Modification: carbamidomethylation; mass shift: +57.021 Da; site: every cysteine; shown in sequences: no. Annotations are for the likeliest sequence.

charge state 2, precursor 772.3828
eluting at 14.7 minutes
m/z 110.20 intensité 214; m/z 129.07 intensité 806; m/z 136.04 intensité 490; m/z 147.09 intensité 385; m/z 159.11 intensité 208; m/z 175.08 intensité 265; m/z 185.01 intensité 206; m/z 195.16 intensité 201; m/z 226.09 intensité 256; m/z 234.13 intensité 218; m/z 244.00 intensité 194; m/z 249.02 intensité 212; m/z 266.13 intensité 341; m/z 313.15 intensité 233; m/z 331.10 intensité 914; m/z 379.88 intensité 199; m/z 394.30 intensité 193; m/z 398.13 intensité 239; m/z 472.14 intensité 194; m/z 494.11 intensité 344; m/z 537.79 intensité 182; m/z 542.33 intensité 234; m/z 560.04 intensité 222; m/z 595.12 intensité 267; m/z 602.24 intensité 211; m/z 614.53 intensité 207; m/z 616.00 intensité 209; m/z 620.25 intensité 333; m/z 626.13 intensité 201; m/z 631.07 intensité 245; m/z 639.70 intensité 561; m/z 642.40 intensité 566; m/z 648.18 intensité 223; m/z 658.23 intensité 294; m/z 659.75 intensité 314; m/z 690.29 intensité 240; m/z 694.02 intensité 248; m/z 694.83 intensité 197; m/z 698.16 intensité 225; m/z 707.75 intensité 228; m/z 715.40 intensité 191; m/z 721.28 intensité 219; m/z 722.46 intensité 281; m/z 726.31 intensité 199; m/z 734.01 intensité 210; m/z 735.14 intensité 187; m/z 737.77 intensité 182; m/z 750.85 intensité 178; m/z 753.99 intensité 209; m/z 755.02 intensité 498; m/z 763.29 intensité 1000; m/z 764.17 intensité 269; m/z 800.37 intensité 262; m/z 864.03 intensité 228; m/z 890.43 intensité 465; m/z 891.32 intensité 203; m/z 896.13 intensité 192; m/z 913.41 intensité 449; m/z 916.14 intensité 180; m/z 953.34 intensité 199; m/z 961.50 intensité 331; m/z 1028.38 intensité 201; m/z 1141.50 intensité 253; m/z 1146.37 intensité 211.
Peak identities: 110.20 -> immonium H; 129.07 -> y1-18; 136.04 -> immonium Y; 147.09 -> y1; 234.13 -> y2; 313.15 -> y3-18; 331.10 -> y3; 398.13 -> b3; 494.11 -> y4; 595.12 -> y5; 626.13 -> a6; 642.40 -> y12^2; 707.75 -> y13^2; 763.29 -> prec-18^2; 890.43 -> y8; 891.32 -> y8 isotope; 961.50 -> y9; 1146.37 -> y11
Likeliest peptide: EMHGQAPVVTYPSK
ID confidence: secure, 99%
Error: +0.6 ppm
Share of listed intensity explained: 39%
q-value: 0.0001
Precursor neutral mass: 1542.751 Da
Order not fixed by the main ion series: G4-Q5, P7-V9

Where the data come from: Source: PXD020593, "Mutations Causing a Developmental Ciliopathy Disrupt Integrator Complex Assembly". The study covers Drosophila melanogaster and Homo sapiens. Recorded for this sample: strain: S2. Proteolysis was carried out with trypsin. Acquisition instrument: Orbitrap Fusion. Fragments were measured at unit resolution, so match them within 0.5 m/z.